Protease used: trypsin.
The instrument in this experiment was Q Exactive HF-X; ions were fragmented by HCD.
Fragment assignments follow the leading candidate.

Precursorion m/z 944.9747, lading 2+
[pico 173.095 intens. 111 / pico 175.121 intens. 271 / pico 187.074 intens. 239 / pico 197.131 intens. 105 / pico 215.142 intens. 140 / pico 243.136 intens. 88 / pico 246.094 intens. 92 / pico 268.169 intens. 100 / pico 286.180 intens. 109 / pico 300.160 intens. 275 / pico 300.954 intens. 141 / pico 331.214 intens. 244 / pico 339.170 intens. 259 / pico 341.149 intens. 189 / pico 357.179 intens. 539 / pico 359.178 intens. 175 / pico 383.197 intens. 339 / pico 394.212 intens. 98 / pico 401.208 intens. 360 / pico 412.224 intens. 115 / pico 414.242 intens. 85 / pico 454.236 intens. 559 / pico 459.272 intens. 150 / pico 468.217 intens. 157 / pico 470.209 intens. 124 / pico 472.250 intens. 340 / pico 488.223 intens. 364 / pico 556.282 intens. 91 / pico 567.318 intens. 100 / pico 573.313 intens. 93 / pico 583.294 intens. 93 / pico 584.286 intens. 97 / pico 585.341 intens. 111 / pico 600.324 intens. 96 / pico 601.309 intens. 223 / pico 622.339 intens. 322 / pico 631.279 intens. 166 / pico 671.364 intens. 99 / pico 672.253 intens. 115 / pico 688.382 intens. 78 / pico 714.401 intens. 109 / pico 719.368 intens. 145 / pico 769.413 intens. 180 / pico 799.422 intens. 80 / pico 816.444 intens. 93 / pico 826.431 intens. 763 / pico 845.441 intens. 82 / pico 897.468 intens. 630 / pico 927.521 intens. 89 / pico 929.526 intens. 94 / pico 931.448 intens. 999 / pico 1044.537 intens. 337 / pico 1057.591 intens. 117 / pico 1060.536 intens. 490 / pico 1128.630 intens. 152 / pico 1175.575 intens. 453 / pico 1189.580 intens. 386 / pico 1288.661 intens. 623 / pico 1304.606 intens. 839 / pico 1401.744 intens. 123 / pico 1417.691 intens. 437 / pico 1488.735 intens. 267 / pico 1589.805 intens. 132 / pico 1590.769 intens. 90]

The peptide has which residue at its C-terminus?
Arginine, symbol R.

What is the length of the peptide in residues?
Peptide length = 17 residues.

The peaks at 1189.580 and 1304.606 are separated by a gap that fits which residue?
Delta = 115.026; match: aspartate (D) (residue mass 115.027).

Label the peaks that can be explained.
  173.095 int. TA
  175.121 y1
  187.074 b2
  197.131 int. LT-H2O
  215.142 int. LT
  268.169 int. ALT-H2O
  286.180 int. ALT
  300.160 b3
  331.214 y3
  383.197 b4-H2O
  401.208 b4
  454.236 b5-H2O
  459.272 y4
  472.250 b5
  567.318 b6-H2O
  622.339 y5
  769.413 y6
  826.431 y7
  897.468 y8
  1060.536 y9
  1189.580 y10
  1304.606 y11
  1417.691 y12
  1488.735 y13

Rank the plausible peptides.
* DALTALDEYAGFYQGVR, 0.99
Probable co-eluting peptide: QIDQYLAQLQQQGISR (2+), giving b3 357.179, y6 688.382, y7 816.444, y8 929.526, y9 1057.591, y10 1128.630